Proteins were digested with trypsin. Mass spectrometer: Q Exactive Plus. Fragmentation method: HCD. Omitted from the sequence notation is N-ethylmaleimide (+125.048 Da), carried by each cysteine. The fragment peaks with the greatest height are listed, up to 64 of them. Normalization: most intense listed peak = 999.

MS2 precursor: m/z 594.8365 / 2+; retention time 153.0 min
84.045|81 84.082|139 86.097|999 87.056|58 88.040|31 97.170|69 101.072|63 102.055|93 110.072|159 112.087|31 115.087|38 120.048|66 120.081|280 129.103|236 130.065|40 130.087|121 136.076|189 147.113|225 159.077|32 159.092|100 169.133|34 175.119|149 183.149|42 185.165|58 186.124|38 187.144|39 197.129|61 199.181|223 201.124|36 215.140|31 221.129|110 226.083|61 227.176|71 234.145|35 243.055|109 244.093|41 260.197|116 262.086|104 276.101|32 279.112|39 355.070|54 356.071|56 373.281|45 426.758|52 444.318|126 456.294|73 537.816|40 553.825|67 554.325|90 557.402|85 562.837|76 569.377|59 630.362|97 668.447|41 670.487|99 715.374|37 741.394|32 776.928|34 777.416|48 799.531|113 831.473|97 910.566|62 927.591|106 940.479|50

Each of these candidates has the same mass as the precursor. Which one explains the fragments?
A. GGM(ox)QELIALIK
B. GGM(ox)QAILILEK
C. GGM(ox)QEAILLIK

A; GGM(ox)QELIALIK.

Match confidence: very high, 99%
Ions assigned: 84.045 -> imm(E-H2O); 84.082 -> imm(K-NH3); 86.097 -> imm(L/I); 87.056 -> a2; 101.072 -> imm(Q); 102.055 -> imm(E); 129.103 -> y1-H2O; 130.087 -> y1-NH3; 147.113 -> y1; 260.197 -> y2; 262.086 -> b3; 373.281 -> y3; 444.318 -> y4; 537.816 -> y9^2; 557.402 -> y5; 562.837 -> precursor-CH4SO^2; 670.487 -> y6; 799.531 -> y7; 910.566 -> y8-NH3; 927.591 -> y8